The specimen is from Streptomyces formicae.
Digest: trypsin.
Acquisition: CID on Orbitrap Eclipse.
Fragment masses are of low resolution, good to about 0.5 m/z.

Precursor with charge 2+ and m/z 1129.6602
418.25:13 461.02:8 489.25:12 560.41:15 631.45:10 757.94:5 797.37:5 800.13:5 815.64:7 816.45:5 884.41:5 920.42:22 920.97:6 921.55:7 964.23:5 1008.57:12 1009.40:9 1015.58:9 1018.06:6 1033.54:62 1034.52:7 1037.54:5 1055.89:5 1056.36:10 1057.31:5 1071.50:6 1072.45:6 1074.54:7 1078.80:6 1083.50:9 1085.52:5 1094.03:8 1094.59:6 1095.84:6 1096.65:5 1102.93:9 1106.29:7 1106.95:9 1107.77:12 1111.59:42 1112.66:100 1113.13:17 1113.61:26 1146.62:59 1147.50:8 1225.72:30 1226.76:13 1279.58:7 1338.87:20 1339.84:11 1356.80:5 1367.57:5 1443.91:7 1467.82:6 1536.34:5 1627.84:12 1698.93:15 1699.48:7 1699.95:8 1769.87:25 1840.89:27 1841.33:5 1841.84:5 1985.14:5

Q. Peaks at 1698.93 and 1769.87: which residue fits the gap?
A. Difference 70.94, in line with alanine (A) (residue mass 71.04).

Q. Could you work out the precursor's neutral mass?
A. From (m/z − 1.00728) × 2 we get 2257.306 Da.

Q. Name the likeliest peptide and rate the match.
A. [TMTpro]-LAAAC[Carbamidomethyl]ELLPLSSVIELVR
Assignment confidence: secure

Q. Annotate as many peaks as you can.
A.
1112.66 → y10
1033.54 → b7
1146.62 → b8
1225.72 → y11
1840.89 → y17
1769.87 → y16
920.42 → b6
1338.87 → y12
560.41 → b3
1698.93 → y15
418.25 → b1
1226.76 → y11 isotope
1627.84 → y14
489.25 → b2
1339.84 → y12 isotope
631.45 → b4
1015.58 → y9
1147.50 → b8 isotope
1034.52 → b7 isotope
1443.91 → b11
1467.82 → y13
920.97 → y17(2+)
1094.59 → y10-H2O
884.41 → y8-H2O
1356.80 → b10
797.37 → y7-H2O
1985.14 → b16

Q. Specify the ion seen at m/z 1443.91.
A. It is b11 at m/z 1443.91: the first 11 residues (LAAACELLPLS), charge 1+.